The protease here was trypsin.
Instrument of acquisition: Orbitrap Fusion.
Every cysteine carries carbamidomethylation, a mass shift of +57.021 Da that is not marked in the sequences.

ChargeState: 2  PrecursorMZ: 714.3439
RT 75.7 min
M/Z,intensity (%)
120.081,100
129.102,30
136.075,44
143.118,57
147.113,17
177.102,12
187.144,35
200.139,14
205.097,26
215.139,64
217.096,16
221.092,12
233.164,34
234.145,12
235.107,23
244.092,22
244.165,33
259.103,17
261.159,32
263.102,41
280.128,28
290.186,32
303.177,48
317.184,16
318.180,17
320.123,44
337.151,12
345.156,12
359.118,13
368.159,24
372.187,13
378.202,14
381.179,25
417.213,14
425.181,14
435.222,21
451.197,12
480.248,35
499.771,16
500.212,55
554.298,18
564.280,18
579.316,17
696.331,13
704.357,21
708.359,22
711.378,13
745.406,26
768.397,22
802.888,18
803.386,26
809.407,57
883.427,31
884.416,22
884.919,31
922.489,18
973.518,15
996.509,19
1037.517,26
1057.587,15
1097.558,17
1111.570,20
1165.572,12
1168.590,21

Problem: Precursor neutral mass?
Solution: It comes to 1426.673 Da, via (m/z − 1.00728) × 2.

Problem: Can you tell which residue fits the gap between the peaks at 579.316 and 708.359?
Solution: Spacing 129.043 -> glutamate (E), residue mass 129.043.

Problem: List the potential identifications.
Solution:
1. FDGADLTEVVM(ox)SK (90%)

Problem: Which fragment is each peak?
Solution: F immonium = 120.08, y1-18 = 129.10, y1 = 147.11, y2 = 234.15, a2 = 235.11, internal-DGA = 244.09, b2 = 263.10, b3 = 320.12, internal-DGAD = 359.12, y3 = 381.18, y4 = 480.25, y5 = 579.32, y6 = 708.36, y7-64 = 745.41, y7 = 809.41, y8 = 922.49, y9-64 = 973.52, y9 = 1037.52, y11 = 1165.57

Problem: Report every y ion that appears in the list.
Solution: y1, y2, y3, y4, y5, y6, y7, y8, y9 and y11.

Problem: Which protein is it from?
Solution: Thylakoid lumenal 17.4 kDa protein, chloroplastic (LOC123123318, A0A3B5YXD9), residues 133 to 145; the same sequence is also encoded elsewhere (other genes: 2).

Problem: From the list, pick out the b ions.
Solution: b2 and b3.